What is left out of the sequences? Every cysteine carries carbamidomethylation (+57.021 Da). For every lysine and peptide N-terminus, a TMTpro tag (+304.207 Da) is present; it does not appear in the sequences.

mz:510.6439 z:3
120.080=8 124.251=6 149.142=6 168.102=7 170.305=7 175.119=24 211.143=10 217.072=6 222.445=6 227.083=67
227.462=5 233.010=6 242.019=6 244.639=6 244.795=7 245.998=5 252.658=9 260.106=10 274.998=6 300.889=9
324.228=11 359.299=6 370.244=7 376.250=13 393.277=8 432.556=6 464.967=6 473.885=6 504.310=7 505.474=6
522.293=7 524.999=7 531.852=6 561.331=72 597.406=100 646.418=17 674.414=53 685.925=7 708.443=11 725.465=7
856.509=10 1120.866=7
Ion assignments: 175.119 -> y1+, 211.143 -> int PI, 260.106 -> int MQ, 324.228 -> int PIL, 370.244 -> y3-NH3+, 376.250 -> b1+, 504.310 -> b2+, 561.331 -> b3+, 597.406 -> y5+, 646.418 -> a4+, 674.414 -> b4+, 708.443 -> y6-NH3+, 725.465 -> y6+, 856.509 -> y7+
Rank 1: AQGLMQPILVR
Confidence in the match: 99%
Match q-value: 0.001
Stretches of unproven order: P7-V10

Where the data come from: The peptides come from proteins digested with trypsin. For these measurements the instrument was Orbitrap Exploris 480. Fragments with a clear isotope pattern were recalculated as singly charged ions.